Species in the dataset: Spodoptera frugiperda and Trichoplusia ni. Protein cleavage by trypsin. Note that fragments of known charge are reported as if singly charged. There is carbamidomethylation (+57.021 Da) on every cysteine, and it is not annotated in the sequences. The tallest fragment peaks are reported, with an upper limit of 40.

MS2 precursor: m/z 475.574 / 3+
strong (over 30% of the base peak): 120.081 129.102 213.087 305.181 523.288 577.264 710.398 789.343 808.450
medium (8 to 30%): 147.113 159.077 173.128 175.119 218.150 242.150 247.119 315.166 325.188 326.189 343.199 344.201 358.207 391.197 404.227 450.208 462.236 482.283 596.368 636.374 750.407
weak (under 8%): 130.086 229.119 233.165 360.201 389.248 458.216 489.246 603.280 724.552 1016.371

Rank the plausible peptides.
DAKFDPDLFASAK
Probability: 99%
Next best: n/a

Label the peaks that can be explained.
m/z 120.081: F immonium
m/z 129.102: y1-H2O
m/z 130.086: y1-NH3
m/z 147.113: y1
m/z 159.077: a2
m/z 213.087: int DP
m/z 218.150: y2
m/z 229.119: int DL
m/z 305.181: y3
m/z 315.166: b3
m/z 358.207: y4-H2O
m/z 391.197: int KFD
m/z 462.236: b4
m/z 523.288: y5
m/z 577.264: b5
m/z 636.374: y6
m/z 789.343: b7